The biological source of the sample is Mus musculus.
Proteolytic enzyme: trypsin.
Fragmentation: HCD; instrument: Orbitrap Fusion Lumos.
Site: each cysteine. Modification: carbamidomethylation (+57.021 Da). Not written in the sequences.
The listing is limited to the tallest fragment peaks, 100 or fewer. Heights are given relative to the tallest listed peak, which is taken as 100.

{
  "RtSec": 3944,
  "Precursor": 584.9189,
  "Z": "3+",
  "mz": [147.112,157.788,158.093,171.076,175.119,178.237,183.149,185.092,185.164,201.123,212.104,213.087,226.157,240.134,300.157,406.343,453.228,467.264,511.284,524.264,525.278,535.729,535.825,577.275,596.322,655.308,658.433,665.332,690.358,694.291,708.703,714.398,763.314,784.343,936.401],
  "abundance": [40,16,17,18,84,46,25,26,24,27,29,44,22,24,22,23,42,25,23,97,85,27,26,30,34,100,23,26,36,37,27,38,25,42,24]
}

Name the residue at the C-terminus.
It is arginine (R).

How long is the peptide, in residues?
It contains 15 residues.

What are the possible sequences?
#1 RADS[Phospho]LASSTEMAMFR | secure, 99%

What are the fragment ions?
158.093 = y1-NH3, 175.119 = y1, 453.228 = y3, 524.264 = y4, 525.278 = b5-H3PO4, 596.322 = b6-H3PO4, 655.308 = y5, 694.291 = b6, 763.314 = y13++, 784.343 = y6

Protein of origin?
Leucine-rich repeat-containing protein 7 (Lrrc7, Q80TE7), residues 1115 to 1129.

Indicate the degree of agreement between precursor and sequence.
Expected m/z 584.9197; deviation -1.3 ppm.

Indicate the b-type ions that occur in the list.
b6.

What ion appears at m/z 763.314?
mz=763.314; ion=y13++; description=the last 13 residues (DSLASSTEMAMFR), charge 2+